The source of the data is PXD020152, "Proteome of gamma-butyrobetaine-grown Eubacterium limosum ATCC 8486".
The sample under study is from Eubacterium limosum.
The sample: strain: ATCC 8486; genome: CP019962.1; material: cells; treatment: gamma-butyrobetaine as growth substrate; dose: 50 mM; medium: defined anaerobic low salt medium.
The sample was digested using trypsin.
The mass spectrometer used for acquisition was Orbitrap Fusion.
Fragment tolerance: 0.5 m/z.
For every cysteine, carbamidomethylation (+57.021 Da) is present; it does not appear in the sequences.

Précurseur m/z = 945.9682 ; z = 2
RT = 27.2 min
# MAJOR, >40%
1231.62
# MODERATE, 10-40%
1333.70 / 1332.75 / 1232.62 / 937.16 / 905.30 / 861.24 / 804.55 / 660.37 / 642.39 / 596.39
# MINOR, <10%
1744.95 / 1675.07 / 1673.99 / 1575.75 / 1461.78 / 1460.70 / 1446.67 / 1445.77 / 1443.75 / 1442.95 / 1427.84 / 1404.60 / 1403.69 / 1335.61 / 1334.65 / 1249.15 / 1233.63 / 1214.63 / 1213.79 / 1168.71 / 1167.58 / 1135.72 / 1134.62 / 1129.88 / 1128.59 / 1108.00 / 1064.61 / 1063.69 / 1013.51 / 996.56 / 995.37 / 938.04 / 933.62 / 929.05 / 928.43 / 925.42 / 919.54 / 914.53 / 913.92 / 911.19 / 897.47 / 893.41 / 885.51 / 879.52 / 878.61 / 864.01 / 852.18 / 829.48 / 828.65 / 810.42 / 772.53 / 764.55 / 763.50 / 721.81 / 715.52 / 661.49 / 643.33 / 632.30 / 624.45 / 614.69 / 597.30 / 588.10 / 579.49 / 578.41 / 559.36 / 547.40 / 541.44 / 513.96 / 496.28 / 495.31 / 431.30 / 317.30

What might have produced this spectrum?
1. GILM(ox)GATPANADAM(ox)VEVAK | 99%

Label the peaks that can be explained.
1231.62 is y12; 1232.62 is y12 M+1; 937.16 is precursor-18^2+; 660.37 is b7; 1332.75 is y13; 861.24 is y17^2+; 642.39 is b7-18; 1333.70 is y13 M+1; 804.55 is y16^2+; 1460.70 is y15; 1063.69 is y10; 643.33 is b7-18 M+1; 914.53 is a10; 1461.78 is y15 M+1; 878.61 is y8; 828.65 is b9; 559.36 is b6; 763.50 is y7; 632.30 is a7; 1673.99 is b17; 1403.69 is y14; 431.30 is b4; 1744.95 is b18; 1445.77 is b15; 1128.59 is b12; 1064.61 is y10 M+1; 541.44 is b6-18; 829.48 is b9 M+1; 1675.07 is b17 M+1; 661.49 is b7 M+1; 764.55 is y7 M+1; 1404.60 is y14 M+1; 1446.67 is b15 M+1; 879.52 is y8 M+1

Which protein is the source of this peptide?
Acetyl-CoA decarbonylase/synthase complex subunit gamma (acsC, A0AAC9W2C6), residues 178 to 196; it is shared, with other genes numbering 1.

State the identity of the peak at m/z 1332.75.
The peak at m/z 1332.75 is assigned to y13, which represents the last 13 residues (TPANADAMVEVAK), charge 1+.

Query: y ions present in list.
y7, y8, y10, y12, y13, y14, y15, y16 and y17.

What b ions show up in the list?
b4, b6, b7, b9, b12, b15, b17 and b18.